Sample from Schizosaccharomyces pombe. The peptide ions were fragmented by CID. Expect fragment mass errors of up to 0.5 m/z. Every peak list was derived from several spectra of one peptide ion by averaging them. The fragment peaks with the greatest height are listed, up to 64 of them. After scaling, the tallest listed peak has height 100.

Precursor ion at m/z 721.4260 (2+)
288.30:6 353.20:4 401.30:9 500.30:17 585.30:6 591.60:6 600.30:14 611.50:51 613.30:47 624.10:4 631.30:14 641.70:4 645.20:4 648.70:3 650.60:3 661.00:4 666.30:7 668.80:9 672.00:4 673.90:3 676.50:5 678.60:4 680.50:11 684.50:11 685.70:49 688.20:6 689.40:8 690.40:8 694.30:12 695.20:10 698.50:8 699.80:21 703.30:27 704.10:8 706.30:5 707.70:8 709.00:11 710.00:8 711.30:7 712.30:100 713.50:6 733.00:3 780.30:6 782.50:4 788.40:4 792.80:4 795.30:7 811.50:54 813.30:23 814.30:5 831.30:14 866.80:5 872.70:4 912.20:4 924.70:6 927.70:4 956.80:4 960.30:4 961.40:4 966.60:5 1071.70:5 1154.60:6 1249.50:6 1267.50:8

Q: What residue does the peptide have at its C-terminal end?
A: That is arginine (R).

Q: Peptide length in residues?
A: It contains 12 residues.

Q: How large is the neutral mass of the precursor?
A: 1440.837 Da = 2 × (m/z − 1.00728).

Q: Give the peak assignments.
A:
m/z 288.30: y2
m/z 401.30: y3
m/z 611.50: y5
m/z 811.50: y7
m/z 924.70: y8
m/z 1071.70: y9
m/z 600.30: y10^2
m/z 631.30: b5
m/z 831.30: b7
m/z 1154.60: b10
m/z 694.30: y6-H2O
m/z 353.20: b3-H2O
m/z 500.30: b4-H2O
m/z 613.30: b5-H2O
m/z 813.30: b7-H2O

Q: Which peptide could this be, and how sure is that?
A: EIQM(+15.99)IVTPILIR (99%)

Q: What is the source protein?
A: GID complex subunit 5 (gid5, O13986), residues 327 to 338.

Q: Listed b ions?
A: b5, b7 and b10.

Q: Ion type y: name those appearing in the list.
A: y2, y3, y5, y7, y8, y9 and y10.

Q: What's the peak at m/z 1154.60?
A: The signal at m/z 1154.60 corresponds to b10, namely the first 10 residues (EIQMIVTPIL), charge 1+.